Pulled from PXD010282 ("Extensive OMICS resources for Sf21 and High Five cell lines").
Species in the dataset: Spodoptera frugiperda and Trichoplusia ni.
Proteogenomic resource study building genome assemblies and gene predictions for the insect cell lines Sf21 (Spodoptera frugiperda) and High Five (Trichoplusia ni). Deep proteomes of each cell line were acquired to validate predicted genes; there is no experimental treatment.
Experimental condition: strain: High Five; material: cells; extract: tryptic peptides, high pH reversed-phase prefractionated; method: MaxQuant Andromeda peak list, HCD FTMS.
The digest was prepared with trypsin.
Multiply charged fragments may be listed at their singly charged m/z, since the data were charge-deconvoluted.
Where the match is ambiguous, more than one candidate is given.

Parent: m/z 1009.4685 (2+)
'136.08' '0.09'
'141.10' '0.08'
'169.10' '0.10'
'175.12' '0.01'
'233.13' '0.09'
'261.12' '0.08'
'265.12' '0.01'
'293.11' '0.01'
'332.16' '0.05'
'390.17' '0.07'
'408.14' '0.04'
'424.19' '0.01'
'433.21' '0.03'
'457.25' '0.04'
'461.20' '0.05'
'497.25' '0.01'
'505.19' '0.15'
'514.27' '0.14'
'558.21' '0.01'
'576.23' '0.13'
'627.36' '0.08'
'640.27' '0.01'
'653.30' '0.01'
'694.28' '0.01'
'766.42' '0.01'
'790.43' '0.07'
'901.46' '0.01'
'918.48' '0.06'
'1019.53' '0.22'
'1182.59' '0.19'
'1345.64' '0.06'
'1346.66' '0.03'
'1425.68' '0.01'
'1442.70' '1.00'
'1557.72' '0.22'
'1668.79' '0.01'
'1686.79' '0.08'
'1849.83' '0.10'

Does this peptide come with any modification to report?
Modifications to report: none.

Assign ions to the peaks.
136.08 → imm. Y
141.10 → a2
169.10 → b2
175.12 → y1
233.13 → int PY-CO
261.12 → int PY
265.12 → int YT
293.11 → int YE
332.16 → b3
390.17 → int PYE
408.14 → int YED
424.19 → int PYY
433.21 → a4
457.25 → y5
461.20 → b4
497.25 → y6-NH3
505.19 → int PYED
514.27 → y6
558.21 → b5-H2O
576.23 → b5
627.36 → y7
653.30 → int PYYTQ
790.43 → y8
901.46 → y9-NH3
918.48 → y9
1019.53 → y10
1182.59 → y11
1425.68 → y13-NH3
1442.70 → y13
1557.72 → y14
1686.79 → y15
1849.83 → y16

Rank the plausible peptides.
1. APYEDPYYTQYLGPGGAR | very strong, 99%

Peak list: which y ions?
y1, y5, y6, y7, y8, y9, y10, y11, y13, y14, y15 and y16.

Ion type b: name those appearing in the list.
b2, b3, b4 and b5.

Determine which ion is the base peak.
m/z 1442.70: y13, the last 13 residues (PYYTQYLGPGGAR), charge 1+.